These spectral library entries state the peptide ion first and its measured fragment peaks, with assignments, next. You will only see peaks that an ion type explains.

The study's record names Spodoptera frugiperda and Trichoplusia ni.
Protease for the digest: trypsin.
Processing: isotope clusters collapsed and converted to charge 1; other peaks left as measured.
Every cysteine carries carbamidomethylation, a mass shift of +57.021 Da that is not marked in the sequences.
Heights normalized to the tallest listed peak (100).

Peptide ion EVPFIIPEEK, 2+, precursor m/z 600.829
201.124|33 a2
276.156|11 y2
358.213|25 PFI internal
502.251|81 y4
615.337|32 y5
728.421|48 y6
875.488|42 y7
972.541|100 y8
Estimated probability: 99%

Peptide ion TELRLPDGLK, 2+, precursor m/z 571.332
129.102|7 y1-H2O
130.086|5 y1-NH3
147.113|13 y1
203.102|1 a2
231.098|2 b2
260.197|1 y2
317.218|11 y3
500.284|1 b4
529.298|1 y5
595.359|1 b5-H2O
613.367|3 b5
825.446|24 b7
882.470|17 b8
911.569|14 y8
967.554|7 a9
995.550|15 b9
1141.660|100 precursor
Estimated probability: 99%

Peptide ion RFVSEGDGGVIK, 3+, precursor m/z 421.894
129.103|17 y1-H2O
130.087|16 y1-NH3
147.113|36 y1
173.056|9 GD internal
189.087|9 SE-CO internal
199.072|17 SE-H2O internal
214.119|14 GGV internal
217.082|10 SE internal
230.077|9 GDG internal
260.197|49 y2
276.182|21 a2
304.177|65 b2
329.146|10 DGGV internal
375.251|72 a3
403.246|100 b3
416.287|14 y4
462.283|24 a4
472.267|90 b4-H2O
490.278|81 b4
588.336|28 y6
591.326|24 a5
619.321|30 b5
645.358|89 y7
676.343|18 b6
756.389|22 y8-H2O
774.400|15 y8
Estimated probability: 99%

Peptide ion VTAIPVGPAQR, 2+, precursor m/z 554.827
169.134|2 PV-CO internal
173.129|2 a2
183.113|7 b2-H2O
197.129|1 PV internal
201.124|3 b2
254.150|30 b3-H2O
272.161|8 b3
286.178|1 TAI internal
357.250|7 a4
385.246|2 b4
471.268|2 y4
511.264|1 y5-NH3
528.290|7 y5
627.359|3 y6
707.386|3 y7-NH3
724.411|100 y7
837.496|4 y8
908.533|7 y9
1009.574|1 y10
Estimated probability: 99%

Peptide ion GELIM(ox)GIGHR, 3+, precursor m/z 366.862
110.072|9 Imm-H
158.092|6 y1-NH3
159.077|70 a2
175.119|41 y1
187.071|38 b2
318.148|9 IM(ox)G internal
352.172|5 y3-NH3
369.199|58 y3
482.284|10 y4
522.278|6 y5-NH3
539.305|81 y5
622.342|100 y6-CH4SO
686.339|55 y6
735.426|15 y7-CH4SO
799.425|15 y7
Estimated probability: 99%

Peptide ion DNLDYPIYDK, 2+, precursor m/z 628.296
129.102|17 y1-H2O
130.087|9 y1-NH3
136.076|17 Imm-Y
147.113|36 y1
211.145|12 PI internal
213.050|17 b2-NH3
230.077|100 b2
262.142|21 y2
425.204|57 y3
441.161|11 b4-NH3
635.341|95 y5
798.410|55 y6
913.434|44 y7
1026.518|16 y8
Estimated probability: 99%